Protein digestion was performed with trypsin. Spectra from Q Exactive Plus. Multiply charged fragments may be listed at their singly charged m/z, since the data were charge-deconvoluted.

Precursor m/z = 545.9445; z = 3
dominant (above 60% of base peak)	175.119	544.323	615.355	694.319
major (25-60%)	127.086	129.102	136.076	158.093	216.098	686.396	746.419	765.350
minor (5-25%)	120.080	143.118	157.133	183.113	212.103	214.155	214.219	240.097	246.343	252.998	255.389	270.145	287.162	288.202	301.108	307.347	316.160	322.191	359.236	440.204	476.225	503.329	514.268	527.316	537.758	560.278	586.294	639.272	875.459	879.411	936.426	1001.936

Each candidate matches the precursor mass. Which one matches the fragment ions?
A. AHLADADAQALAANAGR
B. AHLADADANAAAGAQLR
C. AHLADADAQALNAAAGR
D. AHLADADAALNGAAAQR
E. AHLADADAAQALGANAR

B, namely AHLADADANAAAGAQLR.

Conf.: 0.99
Annotated peaks: 175.119 = y1 +R; 288.202 = y2 +L; 544.323 = y5 +GAQ; 615.355 = y6 +A; 686.396 = y7 +A; 322.191 = b3 +AHL; 694.319 = b7; 765.350 = b8 +A; 879.411 = b9 +N; 440.204 = b9 2+; 158.093 = y1-NH3; 537.758 = b12-H2O 2+